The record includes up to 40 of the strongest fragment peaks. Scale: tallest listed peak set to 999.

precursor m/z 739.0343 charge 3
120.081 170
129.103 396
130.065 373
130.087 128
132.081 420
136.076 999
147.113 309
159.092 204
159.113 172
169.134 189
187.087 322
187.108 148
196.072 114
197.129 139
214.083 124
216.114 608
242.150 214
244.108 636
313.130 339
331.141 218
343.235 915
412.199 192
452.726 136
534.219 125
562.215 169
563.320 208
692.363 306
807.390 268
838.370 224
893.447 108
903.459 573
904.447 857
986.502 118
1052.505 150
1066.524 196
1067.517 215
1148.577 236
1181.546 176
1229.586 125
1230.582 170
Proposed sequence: GWSVLQADKYYPN(deam)EGYPVK
Confidence: 98%
Not ruled out: none found
Chemical formula: C104H147N23O31 | Mass error: +8.0 ppm | Explained intensity: 73% | Cleavages seen: 11 of 18 | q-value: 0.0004
Marked peaks:
129.103	y1-18
130.087	y1-17
136.076	immonium Y
147.113	y1
159.092	immonium W
159.113	int SV-28
169.134	int PV-28
187.108	int SV
197.129	int PV
216.114	a2
242.150	int LQ
244.108	b2
313.130	b3-18
331.141	b3
343.235	y3
412.199	b4-18
452.726	y8^2+
562.215	int PN(deam)EGY
563.320	y5
692.363	y6
807.390	y7
893.447	y15^2+
904.447	y8
1067.517	y9
1148.577	b10
1230.582	y10

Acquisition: Digested with trypsin. Fragment spectra were generated by HCD and measured on Orbitrap Fusion Lumos.